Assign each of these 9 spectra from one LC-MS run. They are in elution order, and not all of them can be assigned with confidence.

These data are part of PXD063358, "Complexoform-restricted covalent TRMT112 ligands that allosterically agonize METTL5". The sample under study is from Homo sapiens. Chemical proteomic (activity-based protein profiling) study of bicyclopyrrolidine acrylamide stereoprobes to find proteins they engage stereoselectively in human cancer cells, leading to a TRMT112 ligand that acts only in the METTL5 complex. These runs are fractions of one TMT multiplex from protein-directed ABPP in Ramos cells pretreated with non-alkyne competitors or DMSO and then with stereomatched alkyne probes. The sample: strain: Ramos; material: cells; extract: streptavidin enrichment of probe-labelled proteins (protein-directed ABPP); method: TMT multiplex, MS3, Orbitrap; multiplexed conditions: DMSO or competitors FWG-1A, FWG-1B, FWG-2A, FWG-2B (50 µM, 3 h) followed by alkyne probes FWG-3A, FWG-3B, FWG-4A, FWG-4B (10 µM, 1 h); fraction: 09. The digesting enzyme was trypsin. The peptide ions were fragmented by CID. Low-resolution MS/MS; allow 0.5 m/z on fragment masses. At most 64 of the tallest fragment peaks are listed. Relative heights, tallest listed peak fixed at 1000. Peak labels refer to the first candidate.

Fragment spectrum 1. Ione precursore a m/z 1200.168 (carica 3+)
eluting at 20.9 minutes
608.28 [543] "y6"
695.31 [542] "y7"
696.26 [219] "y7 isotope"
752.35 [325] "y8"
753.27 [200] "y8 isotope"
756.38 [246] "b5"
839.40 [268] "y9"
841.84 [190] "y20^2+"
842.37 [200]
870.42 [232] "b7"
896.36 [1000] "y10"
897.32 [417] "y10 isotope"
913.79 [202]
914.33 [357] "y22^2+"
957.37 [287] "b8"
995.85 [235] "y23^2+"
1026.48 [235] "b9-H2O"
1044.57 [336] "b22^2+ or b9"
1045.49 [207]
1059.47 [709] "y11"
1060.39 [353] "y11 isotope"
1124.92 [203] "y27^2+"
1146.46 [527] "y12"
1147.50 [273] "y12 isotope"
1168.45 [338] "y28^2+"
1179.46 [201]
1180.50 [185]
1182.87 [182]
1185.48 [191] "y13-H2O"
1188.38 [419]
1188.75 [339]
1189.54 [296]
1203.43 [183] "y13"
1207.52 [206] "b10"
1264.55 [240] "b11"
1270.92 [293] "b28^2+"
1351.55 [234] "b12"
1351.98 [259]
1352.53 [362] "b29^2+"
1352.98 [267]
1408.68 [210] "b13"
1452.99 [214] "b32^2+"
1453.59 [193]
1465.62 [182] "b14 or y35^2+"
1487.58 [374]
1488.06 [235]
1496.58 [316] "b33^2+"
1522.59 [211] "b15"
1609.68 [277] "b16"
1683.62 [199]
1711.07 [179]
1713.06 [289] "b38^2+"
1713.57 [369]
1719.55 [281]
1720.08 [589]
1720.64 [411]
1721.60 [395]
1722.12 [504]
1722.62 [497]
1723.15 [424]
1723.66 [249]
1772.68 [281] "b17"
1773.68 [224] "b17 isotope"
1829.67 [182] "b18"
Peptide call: (tmtpro)-GSYGSGGSSYGSGGGSYGSGGGGGGHGSYGSGSS(-h2o)SGGYR (unlikely); or (tmtpro)-GSYGSGGSSYGSGGGSYGSGGGGGGHGSYGSGSSS(-h2o)GGYR (unlikely); or (tmtpro)-GSYGSGGSSYGSGGGSYGSGGGGGGHGSYGSGS(-h2o)SSGGYR (unlikely); or (tmtpro)-GSYGSGGSSYGSGGGSYGSGGGGGGHGSYGS(-h2o)GSSSGGYR (unlikely)
Organism: Homo sapiens

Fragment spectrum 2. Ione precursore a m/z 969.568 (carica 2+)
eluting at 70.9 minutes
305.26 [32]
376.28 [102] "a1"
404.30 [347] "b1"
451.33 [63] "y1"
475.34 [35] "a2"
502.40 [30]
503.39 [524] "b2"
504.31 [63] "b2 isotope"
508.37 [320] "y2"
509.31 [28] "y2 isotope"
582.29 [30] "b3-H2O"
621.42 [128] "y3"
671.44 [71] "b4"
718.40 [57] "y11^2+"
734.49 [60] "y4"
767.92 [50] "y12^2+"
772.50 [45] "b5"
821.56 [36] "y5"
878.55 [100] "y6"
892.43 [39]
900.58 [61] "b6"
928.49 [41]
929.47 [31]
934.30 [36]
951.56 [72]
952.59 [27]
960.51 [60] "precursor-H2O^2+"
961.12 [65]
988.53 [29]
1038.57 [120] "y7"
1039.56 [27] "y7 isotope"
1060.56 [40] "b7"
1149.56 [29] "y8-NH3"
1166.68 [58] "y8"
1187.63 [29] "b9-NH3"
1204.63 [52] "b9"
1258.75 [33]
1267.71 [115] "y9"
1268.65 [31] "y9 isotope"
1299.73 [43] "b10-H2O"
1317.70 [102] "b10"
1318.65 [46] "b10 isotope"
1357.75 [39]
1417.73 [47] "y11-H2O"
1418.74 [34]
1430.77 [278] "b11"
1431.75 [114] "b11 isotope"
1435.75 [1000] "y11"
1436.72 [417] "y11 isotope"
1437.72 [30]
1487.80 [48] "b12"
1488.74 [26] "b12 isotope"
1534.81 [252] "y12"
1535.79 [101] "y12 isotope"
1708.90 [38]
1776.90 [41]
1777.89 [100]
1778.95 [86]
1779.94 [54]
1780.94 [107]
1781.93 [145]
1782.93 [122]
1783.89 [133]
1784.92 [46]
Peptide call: (tmtpro)-VVPATQC(cam)GSLIGK(tmtpro) (confident)
Elemental formula: C73[13C]14H150N18[15N]4O24S | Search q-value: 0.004 | Organism: Homo sapiens

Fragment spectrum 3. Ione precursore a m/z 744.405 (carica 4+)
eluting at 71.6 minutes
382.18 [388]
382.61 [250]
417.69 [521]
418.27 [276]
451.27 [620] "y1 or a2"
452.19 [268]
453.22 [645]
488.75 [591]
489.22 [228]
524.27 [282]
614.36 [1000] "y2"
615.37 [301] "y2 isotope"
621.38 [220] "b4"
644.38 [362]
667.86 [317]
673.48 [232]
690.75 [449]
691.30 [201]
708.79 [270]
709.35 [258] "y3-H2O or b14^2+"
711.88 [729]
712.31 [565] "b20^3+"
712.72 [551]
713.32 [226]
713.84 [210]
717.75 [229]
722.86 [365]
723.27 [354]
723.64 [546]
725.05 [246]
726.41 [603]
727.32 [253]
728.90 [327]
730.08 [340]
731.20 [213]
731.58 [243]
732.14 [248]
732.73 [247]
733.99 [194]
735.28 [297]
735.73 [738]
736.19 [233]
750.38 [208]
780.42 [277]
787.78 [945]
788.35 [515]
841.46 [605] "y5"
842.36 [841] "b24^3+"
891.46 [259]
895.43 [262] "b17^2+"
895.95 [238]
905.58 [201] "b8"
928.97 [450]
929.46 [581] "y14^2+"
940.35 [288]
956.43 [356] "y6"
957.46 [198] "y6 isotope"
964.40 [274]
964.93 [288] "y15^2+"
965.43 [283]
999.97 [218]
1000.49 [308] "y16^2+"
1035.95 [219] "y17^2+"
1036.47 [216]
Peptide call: (tmtpro)-SSAAAAAAAAAGQIHHVTQN(deam)GGLYK(tmtpro) (probable)
Elemental formula: C117[13C]14H210N34[15N]4O40 | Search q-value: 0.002 | Organism: Homo sapiens

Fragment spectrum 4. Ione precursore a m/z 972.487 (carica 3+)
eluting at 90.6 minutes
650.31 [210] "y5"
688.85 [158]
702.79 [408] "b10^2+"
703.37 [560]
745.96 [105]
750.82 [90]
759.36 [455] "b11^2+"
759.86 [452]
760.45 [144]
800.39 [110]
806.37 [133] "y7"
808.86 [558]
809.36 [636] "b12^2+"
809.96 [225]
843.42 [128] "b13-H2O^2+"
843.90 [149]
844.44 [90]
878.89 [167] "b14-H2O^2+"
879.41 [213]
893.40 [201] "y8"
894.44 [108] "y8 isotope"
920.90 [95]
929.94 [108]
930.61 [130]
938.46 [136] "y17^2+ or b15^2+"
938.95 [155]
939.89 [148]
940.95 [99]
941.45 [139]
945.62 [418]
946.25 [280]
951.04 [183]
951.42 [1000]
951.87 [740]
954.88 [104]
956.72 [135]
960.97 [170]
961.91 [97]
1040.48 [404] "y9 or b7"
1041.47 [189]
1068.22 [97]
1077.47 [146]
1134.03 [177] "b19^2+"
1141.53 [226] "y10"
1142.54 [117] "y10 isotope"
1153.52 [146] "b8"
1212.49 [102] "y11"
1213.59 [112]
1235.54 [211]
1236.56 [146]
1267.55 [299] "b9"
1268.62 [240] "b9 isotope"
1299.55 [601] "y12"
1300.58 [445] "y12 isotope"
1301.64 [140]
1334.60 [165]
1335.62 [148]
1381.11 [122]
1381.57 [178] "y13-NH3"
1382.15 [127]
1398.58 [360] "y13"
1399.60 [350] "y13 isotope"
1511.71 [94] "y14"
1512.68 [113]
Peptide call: (tmtpro)-TTPTYGDLNHLVSATM(ox)SGVTTC(cam)LR (confident)
Elemental formula: C117[13C]7H204N32[15N]2O42S2 | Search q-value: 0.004

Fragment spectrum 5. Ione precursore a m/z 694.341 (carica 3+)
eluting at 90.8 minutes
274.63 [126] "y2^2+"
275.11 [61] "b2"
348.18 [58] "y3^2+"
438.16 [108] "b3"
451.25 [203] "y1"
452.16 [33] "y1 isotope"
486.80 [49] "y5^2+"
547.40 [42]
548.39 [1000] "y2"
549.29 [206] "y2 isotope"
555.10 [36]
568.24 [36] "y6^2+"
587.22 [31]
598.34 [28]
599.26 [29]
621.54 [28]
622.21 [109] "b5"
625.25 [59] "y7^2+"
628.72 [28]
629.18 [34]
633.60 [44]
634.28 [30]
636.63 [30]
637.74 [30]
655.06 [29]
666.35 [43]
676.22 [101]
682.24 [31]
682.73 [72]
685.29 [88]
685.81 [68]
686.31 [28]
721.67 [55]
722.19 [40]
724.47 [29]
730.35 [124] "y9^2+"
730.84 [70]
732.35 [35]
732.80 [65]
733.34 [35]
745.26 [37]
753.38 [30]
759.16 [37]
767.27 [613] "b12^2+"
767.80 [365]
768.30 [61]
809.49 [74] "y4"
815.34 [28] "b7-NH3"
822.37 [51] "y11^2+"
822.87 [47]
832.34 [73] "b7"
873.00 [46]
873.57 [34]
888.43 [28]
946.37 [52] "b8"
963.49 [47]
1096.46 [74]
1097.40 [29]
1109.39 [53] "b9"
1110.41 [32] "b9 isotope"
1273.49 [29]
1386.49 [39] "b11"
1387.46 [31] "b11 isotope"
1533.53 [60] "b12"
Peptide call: NC(cam)YPSPLNYYNFPK(tmtpro) (confident)
Elemental formula: C91[13C]7H138N20[15N]2O26S | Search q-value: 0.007 | Organism: Homo sapiens

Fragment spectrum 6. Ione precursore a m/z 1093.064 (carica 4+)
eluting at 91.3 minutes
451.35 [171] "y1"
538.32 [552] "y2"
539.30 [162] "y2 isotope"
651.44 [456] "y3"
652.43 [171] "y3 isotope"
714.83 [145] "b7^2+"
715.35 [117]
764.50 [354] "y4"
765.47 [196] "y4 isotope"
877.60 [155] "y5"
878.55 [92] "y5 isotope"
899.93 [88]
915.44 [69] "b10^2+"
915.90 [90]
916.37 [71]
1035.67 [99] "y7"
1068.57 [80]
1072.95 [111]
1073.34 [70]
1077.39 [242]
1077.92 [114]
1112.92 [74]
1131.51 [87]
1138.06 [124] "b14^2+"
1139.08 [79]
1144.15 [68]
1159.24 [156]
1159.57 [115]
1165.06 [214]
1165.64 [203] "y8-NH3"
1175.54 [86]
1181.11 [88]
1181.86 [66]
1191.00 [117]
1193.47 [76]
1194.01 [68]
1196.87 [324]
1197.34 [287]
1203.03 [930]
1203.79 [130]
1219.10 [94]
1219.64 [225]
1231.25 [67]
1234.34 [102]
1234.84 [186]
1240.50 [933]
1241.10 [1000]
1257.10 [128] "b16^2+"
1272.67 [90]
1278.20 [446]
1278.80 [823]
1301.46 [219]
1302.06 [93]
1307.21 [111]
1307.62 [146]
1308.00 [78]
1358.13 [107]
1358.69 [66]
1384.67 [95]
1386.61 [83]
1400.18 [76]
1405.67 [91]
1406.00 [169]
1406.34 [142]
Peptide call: (tmtpro)-K(tmtpro)EAESC(cam)DC(cam)LQGFQLTHSLGGGTGSGM(ox)GTLLISK(tmtpro) picked at isotope +1 (probable)
Elemental formula: C167[13C]21H310N44[15N]6O61S3

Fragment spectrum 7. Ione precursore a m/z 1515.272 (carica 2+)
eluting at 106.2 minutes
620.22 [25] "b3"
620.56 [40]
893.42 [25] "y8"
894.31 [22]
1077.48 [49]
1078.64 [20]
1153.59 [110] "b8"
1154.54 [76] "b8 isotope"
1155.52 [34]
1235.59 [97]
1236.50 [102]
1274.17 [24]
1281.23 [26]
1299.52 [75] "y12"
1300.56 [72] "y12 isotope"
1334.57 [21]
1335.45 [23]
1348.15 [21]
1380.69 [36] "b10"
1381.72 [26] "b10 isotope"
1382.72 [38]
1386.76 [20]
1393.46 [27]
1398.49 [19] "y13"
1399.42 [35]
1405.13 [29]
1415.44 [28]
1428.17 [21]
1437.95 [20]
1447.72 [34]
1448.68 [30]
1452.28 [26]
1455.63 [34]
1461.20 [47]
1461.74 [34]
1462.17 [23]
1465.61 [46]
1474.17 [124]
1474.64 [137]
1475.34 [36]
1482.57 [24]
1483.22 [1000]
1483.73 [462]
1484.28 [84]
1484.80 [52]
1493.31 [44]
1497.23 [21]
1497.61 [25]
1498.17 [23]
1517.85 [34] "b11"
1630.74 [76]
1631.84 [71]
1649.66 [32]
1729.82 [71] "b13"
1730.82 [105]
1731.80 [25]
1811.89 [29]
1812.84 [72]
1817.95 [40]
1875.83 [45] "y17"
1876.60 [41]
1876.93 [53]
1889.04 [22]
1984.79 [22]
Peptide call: (tmtpro)-LTTPTYGDLNHLVSATM(ox)SGVTTC(cam)LR picked at isotope +1 (probable)
Elemental formula: C123[13C]7H215N33[15N]2O43S2 | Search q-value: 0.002

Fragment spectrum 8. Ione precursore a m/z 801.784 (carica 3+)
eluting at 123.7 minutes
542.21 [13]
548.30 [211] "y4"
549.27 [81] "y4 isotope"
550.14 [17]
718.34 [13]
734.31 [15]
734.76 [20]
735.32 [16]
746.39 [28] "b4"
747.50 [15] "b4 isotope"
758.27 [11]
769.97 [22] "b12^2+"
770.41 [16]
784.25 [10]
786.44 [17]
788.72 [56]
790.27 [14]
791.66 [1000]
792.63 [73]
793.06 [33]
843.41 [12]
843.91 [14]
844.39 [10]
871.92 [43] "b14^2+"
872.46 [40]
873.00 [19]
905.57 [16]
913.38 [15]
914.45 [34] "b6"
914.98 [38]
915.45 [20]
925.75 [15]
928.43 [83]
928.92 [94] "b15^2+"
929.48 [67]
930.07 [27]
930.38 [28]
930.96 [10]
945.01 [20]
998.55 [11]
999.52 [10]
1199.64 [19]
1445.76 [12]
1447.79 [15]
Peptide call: (tmtpro)-DVNLPAAQLQIAM(ox)GIPLYR (probable)
Elemental formula: C102[13C]7H180N26[15N]2O30S | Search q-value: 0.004 | Organism: Homo sapiens

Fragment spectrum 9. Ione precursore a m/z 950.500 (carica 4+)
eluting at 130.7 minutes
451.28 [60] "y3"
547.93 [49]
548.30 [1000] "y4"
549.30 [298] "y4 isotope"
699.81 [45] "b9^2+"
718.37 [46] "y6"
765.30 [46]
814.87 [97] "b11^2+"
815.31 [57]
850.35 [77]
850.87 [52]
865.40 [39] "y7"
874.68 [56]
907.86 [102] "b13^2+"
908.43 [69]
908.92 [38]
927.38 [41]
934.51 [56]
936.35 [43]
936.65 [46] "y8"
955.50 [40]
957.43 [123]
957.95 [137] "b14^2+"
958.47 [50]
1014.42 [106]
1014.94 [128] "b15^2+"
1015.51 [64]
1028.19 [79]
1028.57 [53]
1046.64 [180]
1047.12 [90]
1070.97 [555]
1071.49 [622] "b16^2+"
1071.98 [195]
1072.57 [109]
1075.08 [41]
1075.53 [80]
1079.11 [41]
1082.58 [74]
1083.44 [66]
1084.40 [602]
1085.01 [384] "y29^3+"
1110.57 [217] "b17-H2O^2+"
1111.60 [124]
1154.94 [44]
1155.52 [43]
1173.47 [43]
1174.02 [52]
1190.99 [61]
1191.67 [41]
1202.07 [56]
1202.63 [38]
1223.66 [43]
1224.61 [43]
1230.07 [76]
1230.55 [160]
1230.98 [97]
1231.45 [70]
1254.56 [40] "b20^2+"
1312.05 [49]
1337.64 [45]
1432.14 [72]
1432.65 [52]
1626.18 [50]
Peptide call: (tmtpro)-LQVEHPC(cam)TEMVADVNLPAAQLQIAM(ox)GIPLYR picked at isotope +1 (probable); or (tmtpro)-LQVEHPC(cam)TEMVADVN(deam)LPAAQLQIAM(ox)GIPLYR (unlikely)
Elemental formula: C161[13C]7H274N42[15N]2O49S3 | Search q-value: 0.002 | Organism: Homo sapiens